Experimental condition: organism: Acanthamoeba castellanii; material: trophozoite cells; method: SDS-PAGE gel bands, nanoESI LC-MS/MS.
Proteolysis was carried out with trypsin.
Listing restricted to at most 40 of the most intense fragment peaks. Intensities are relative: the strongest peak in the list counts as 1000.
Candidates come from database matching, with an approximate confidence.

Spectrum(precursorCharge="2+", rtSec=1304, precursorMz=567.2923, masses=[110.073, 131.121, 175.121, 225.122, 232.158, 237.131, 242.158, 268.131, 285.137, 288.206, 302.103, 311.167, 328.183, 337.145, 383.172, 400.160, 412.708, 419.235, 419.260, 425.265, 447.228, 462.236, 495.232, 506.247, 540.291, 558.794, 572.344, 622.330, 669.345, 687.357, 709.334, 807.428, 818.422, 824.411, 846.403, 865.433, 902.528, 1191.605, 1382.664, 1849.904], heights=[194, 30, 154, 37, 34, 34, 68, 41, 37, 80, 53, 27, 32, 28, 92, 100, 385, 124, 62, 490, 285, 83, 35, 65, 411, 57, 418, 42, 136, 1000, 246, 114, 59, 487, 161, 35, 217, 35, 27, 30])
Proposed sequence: (pyro)-QVVHFDHIR
Chance of being right: 99%
Also possible: none
Modifications: cyclisation to pyroglutamate on the N-terminus
Molecular formula: C52H76N16O13
Bond coverage: 6 of 8
Order taken from the database: Q1-V3
Assigned peaks: y1 175.12 | y2 288.21 | y3 425.27 | y4 540.29 | y5 687.36 | y6 824.41 | y6++ 412.71 | b4 447.23 | b6 709.33 | b7 846.40 | y5-H2O 669.35 | internal-HF 285.14 | internal-HFD 400.16 | H immonium 110.07